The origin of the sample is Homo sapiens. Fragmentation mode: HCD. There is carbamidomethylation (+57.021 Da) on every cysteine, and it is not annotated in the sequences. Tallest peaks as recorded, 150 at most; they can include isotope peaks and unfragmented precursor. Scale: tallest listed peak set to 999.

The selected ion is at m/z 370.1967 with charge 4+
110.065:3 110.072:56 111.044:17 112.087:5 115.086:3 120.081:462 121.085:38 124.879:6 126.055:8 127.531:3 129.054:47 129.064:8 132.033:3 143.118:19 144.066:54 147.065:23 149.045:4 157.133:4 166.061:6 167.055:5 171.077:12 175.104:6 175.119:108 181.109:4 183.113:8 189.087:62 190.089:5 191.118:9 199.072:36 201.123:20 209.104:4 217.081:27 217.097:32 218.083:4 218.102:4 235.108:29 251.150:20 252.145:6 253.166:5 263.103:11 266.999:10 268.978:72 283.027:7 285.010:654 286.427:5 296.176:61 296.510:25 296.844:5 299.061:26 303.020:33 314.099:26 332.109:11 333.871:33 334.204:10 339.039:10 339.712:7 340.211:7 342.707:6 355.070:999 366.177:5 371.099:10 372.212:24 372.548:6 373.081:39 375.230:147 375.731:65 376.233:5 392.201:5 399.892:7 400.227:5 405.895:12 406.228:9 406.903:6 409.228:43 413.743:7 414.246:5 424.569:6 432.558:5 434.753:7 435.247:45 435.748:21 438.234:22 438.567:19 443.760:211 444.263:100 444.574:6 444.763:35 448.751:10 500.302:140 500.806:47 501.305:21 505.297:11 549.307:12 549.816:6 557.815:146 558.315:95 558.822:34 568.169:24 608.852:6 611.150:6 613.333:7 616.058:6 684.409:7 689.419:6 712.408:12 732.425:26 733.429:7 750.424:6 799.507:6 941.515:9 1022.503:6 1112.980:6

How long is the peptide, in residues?
The peptide is 12 residues long.

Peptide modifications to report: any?
Negative.

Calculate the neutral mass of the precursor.
The expression (m/z − 1.00728) × 4 evaluates to 1476.758 Da.

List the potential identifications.
FDTDIHALRPHR
Match probability: 99%

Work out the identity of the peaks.
immonium H at 110.07, immonium R-NH3 at 112.09, immonium F at 120.08, immonium F isotope at 121.09, y1 at 175.12, int(HA-CO) at 181.11, int(DT-CO) at 189.09, int(DT-CO) isotope at 190.09, int(DT-H2O) at 199.07, int(HA) at 209.10, int(DT) at 217.08, int(DT) isotope at 218.08, a2 at 235.11, int(IH) at 251.15, b2 at 263.10, y7 3+ at 296.18, y7 3+ isotope at 296.51, y7 3+ 2nd isotope at 296.84, int(DTD-H2O) at 314.10, int(DTD) at 332.11, y8 3+ at 333.87, y8 3+ isotope at 334.20, y5 2+ at 339.71, int(DIH) at 366.18, y9 3+ at 372.21, y9 3+ isotope at 372.55, y6 2+ at 375.23, y6 2+ isotope at 375.73, y6 2+ 2nd isotope at 376.23, y3-NH3 at 392.20, y10 3+ at 405.90, y10 3+ isotope at 406.23, y3 at 409.23, y7-NH3 2+ at 435.25, y7-NH3 2+ isotope at 435.75, y7 2+ at 443.76, y7 2+ isotope at 444.26, y7 2+ 2nd isotope at 444.76, y8 2+ at 500.30, y8 2+ isotope at 500.81, y8 2+ 2nd isotope at 501.31, y9-NH3 2+ at 549.31, y9 2+ at 557.82, y9 2+ isotope at 558.32, y9 2+ 2nd isotope at 558.82, y6-NH3 at 732.43, y6-NH3 isotope at 733.43

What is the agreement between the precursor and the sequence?
Against the calculated m/z of 370.1969, the error is -0.6 ppm.

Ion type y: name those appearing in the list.
y1, y3, y5, y6, y7, y8, y9 and y10.